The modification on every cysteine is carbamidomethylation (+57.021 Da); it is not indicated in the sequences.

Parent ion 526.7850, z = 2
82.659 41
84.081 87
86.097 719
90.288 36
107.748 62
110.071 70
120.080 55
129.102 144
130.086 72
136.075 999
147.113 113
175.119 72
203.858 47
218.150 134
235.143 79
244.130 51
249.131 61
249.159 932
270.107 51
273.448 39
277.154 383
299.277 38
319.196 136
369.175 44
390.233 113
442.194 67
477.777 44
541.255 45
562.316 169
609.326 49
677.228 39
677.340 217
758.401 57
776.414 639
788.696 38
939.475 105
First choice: LYVDTAATAK
Estimated confidence: almost certain
Modified residues: none; Elemental formula: C47H77N11O16; Calculated mass: 1051.5550 Da; Mass error: +0.4 ppm; Explained intensity: 84%; Bonds covered: 8 of 9; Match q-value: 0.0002; Protein match: 6-methylsalicylate decarboxylase (ASPBRDRAFT_35316, A0A1L9U3N5)
Peak labels: 84.081: immonium K-17, 86.097: immonium L/I, 129.102: y1-18, 130.086: y1-17, 136.075: immonium Y, 147.113: y1, 218.150: y2, 244.130: int(TAA), 249.159: a2, 277.154: b2, 319.196: y3, 390.233: y4, 562.316: y6, 677.340: y7, 758.401: y8-18, 776.414: y8, 939.475: y9

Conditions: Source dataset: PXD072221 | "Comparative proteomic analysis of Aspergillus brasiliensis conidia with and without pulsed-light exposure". Source organism: Aspergillus brasiliensis CBS 101740. Sample details: strain: CBS 101740; material: conidia; treatment: untreated control; dose: 0 J/cm2. Proteolysis was carried out with trypsin. Acquisition instrument: Q Exactive HF.